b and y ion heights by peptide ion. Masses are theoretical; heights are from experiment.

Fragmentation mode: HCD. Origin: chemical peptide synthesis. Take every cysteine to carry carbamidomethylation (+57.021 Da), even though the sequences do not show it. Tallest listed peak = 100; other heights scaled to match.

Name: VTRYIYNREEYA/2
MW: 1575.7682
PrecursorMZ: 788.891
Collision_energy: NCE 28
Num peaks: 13
201.123 7 b2
253.118 22 y2
357.224 28 b3
520.288 7 b4
533.793 33 b8(2+)
598.315 22 b9(2+)
662.836 100 b10(2+)
744.367 49 b11(2+)
796.435 9 b6
910.478 8 b7
944.411 26 y7
1057.495 16 y8
1220.558 36 y9

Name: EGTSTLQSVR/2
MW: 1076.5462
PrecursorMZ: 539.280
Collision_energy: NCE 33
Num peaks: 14
175.119 23 y1
187.071 13 b2
274.187 11 y2
288.119 7 b3
301.685 4 y5(2+)
352.208 2 y6(2+)
361.219 68 y3
395.725 1 y7(2+)
489.278 100 y4
602.362 91 y5
703.410 62 y6
790.442 50 y7
891.489 11 y8
948.511 7 y9

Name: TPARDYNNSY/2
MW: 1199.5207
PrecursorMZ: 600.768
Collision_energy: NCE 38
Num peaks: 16
182.081 89 y1
199.108 12 b2
269.113 48 y2
270.145 4 b3
409.693 10 b7(2+)
426.246 11 b4
466.715 9 b8(2+)
501.717 7 y8(2+)
510.231 9 b9(2+)
541.273 26 b5
704.336 30 b6
818.379 100 b7
932.422 49 b8
1002.428 25 y8
1019.454 10 b9
1099.480 11 y9

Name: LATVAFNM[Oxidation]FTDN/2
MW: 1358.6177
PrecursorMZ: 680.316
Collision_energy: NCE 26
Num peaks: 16
133.061 100 y1
185.128 18 b2
248.088 79 y2
286.176 42 b3
349.135 29 y3
385.245 14 b4
456.282 16 b5
496.204 22 y4
603.350 12 b6
643.239 20 y5
757.282 48 y6
864.428 23 b8
904.351 13 y7
975.388 22 y8
1011.497 11 b9
1227.571 14 b11

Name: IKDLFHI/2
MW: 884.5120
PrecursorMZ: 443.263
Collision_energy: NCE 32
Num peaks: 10
132.102 13 y1
242.186 8 b2
269.161 100 y2
357.213 9 b3
386.721 41 y6(2+)
416.229 27 y3
529.313 14 y4
644.340 89 y5
754.425 18 b6
772.435 60 y6

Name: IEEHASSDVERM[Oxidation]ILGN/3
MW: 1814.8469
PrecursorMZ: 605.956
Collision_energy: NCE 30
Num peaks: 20
133.061 96 y1
190.082 70 y2
243.134 8 b2
303.166 14 y3
372.177 2 b3
435.185 7 b8(2+)
509.235 14 b4
580.273 18 b5
627.291 16 b11(2+)
667.305 5 b6
700.809 100 b12(2+)
719.387 3 y6
754.337 2 b7
757.351 96 b13(2+)
813.893 34 b14(2+)
842.404 22 b15(2+)
848.429 4 y7
869.364 15 b8
968.432 3 b9
1097.475 2 b10

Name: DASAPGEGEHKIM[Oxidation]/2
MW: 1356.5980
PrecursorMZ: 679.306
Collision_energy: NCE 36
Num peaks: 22
166.053 10 y1
187.071 16 b2
274.103 26 b3
279.137 5 y2
345.140 4 b4
407.232 6 y3
430.203 2 y7(2+)
458.713 4 y8(2+)
507.240 100 y9(2+)
542.758 13 y10(2+)
544.291 8 y4
586.274 6 y11(2+)
596.783 2 b12(2+)
621.793 3 y12(2+)
673.334 2 y5
730.355 9 y6
859.398 3 y7
916.419 8 y8
1013.472 41 y9
1079.475 2 b11
1084.509 2 y10
1171.541 2 y11

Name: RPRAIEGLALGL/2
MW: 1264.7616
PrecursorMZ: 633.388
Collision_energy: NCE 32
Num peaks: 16
132.102 14 y1
189.123 20 y2
254.161 10 b2
302.207 10 y3
362.217 28 b6(2+)
390.727 8 b7(2+)
447.269 28 b8(2+)
482.788 100 b9(2+)
539.330 77 b10(2+)
567.841 48 b11(2+)
723.426 8 b6
893.532 6 b8
964.569 24 b9
1012.615 8 y10
1077.653 4 b10
1109.668 15 y11

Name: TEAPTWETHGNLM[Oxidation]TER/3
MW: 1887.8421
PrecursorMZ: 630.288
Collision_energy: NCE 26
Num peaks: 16
175.119 2 y1
231.098 51 b2
302.135 18 b3
487.230 2 y8(2+)
537.753 4 y9(2+)
602.275 4 y10(2+)
686.314 2 b6
695.314 14 y11(2+)
745.838 14 y12(2+)
794.365 100 y13(2+)
829.883 92 y14(2+)
836.393 6 y7
894.404 6 y15(2+)
973.452 4 y8
1074.500 3 y9
1203.542 1 y10

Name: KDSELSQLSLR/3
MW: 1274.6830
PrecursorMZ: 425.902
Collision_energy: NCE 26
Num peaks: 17
166.084 5 b3(2+)
175.119 11 y1
188.121 2 y3(2+)
244.129 8 b2
244.663 7 y4(2+)
288.203 11 y2
308.692 3 y5(2+)
330.664 8 b6(2+)
331.161 6 b3
375.235 95 y3
460.204 40 b4
488.319 100 y4
573.288 49 b5
616.378 34 y5
660.320 17 b6
703.410 13 y6
788.378 29 b7